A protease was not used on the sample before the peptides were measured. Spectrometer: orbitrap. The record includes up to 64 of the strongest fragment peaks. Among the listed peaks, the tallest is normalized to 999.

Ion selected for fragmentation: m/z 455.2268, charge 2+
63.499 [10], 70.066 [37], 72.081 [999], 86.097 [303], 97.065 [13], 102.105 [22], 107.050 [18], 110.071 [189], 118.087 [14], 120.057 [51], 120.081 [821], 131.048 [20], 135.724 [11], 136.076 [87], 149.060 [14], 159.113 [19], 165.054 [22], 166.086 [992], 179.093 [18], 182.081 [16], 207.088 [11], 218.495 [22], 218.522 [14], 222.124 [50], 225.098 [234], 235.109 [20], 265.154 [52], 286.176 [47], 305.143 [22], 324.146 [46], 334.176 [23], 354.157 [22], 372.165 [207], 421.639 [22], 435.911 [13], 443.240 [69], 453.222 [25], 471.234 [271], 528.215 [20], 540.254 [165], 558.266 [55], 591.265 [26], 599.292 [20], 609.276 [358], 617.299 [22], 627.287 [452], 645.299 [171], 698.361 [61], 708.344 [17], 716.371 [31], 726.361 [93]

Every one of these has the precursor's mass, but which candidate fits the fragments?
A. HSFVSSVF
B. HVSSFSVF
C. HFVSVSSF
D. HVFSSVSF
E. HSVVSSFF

(A)
Compare the matched b and y ions: 7 for A, 4 for B, 2 for C, 3 for D and 2 for E.

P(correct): 99%
Matched peaks:
m/z 72.081: imm. V
m/z 110.071: imm. H
m/z 120.081: imm. F
m/z 166.086: y_1
m/z 207.088: b_2-H2O
m/z 225.098: b_2
m/z 235.109: int(SF)
m/z 265.154: y_2
m/z 334.176: y_3-H2O
m/z 354.157: b_3-H2O
m/z 372.165: b_3
m/z 443.240: a_4
m/z 453.222: b_4-H2O
m/z 471.234: b_4
m/z 540.254: b_5-H2O
m/z 558.266: b_5
m/z 617.299: a_6
m/z 627.287: b_6-H2O
m/z 645.299: b_6
m/z 726.361: b_7-H2O